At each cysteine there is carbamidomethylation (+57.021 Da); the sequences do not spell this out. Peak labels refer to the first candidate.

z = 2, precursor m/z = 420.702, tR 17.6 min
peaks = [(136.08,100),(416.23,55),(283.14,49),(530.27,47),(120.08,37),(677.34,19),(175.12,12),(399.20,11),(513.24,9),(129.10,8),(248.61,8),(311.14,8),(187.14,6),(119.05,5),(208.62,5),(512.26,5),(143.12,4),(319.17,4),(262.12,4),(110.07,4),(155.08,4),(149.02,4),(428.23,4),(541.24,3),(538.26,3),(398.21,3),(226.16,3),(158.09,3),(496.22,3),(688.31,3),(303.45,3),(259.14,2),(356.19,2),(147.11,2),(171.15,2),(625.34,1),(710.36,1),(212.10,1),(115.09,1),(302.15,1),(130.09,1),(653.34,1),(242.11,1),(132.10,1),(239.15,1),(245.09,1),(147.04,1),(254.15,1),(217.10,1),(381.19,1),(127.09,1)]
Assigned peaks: imm. Y 136.08, y4 416.23, a2 283.14, y5 530.27, imm. F 120.08, y6 677.34, y1 175.12, y4-17 399.20, y5-17 513.24, b2 311.14, y4(2+) 208.62, y5-18 512.26, y3 319.17, internal-FN 262.12, internal-PG 155.08, y4-18 398.21, y1-17 158.09, internal-NP 212.10, y3-17 302.15, internal-PGS 242.11, internal-PG-28 127.09
Possible peptides:
1) YFNPGSR: 0.99
Modified residues: none
Formula: C38H53N11O11
Monoisotopic mass: 839.3926 Da
Matched intensity: 82%
Measured neutral mass: 839.389 Da
Stretches of unproven order: G5-S6

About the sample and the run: Sample from Homo sapiens. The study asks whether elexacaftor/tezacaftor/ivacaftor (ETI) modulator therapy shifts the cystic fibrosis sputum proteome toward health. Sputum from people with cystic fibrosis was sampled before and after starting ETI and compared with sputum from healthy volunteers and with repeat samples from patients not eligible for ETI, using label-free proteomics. Conditions of this sample: material: sputum. Proteins were subjected to digestion with trypsin. Acquisition was done on Q Exactive HF.